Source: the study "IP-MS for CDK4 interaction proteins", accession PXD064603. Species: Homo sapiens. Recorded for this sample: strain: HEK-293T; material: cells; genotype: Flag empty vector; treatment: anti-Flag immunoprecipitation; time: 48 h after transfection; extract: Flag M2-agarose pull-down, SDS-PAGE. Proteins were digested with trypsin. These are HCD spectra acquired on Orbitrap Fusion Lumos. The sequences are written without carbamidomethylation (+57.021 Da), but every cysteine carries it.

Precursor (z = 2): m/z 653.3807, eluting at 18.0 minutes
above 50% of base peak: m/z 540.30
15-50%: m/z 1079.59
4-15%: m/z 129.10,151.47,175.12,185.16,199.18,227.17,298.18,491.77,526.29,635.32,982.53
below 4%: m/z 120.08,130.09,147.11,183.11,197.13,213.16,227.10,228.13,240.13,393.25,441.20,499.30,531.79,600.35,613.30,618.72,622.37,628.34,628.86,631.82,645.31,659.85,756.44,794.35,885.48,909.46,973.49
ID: ILPPEKEGGLPR (very high, 99%)
Mods: none
Backbone bonds with an ion: 7 of 11
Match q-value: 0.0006
Neutral mass: 1304.747 Da
Residues the ladder does not order: G8-P11
Assigned peaks:
y1 175.12
y5 499.30
y6 628.34
y7 756.44
y8 885.48
y9 982.53
y9 2+ 491.77
y10 1079.59
y10 2+ 540.30
b2 227.17
y10-NH3 2+ 531.79
a2 199.18
internal-PE 227.10
internal-GGL 228.13